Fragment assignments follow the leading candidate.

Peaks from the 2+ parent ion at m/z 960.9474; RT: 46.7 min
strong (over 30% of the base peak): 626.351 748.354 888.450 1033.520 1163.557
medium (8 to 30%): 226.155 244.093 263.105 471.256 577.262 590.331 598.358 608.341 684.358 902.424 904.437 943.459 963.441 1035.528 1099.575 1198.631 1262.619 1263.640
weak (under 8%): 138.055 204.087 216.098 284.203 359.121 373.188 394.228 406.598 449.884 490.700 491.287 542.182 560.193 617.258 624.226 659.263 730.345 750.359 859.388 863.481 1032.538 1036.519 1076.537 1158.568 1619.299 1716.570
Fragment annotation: 216.10: a2, 244.09: b2, 359.12: b3, 373.19: int(PKM(ox)), 542.18: b5-18, 560.19: b5, 617.26: int(PKM(ox)DE), 659.26: b6, 684.36: y6-64, 730.35: y6-18, 748.35: y6, 859.39: y7-17, 963.44: y8, 1076.54: y9, 1163.56: y10, 1198.63: y11-64, 1262.62: y11
Peptide: NEDNSVVSLSQPKM(ox)DEL (almost certain)
Mods: oxidation on M14
Molecular formula: C78H129N21O33S
Precursor mass error: +1.0 ppm
Intensity explained: 33%
Bond coverage: 8 of 16
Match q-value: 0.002
Protein match: Transitional endoplasmic reticulum ATPase (VCP, P55072)
Neutral mass: 1919.880 Da

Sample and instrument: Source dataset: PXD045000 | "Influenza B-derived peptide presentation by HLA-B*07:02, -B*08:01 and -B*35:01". organism=Homo sapiens. The sample: strain: C1R.B*07:02; material: B-lymphoblastoid cells; genotype: transfected with HLA-B*07:02; treatment: uninfected; extract: HLA class I peptides immunopurified with W6/32 antibody; fraction: pool 9. These are peptides measured without any protease digest. Data acquired on Q Exactive.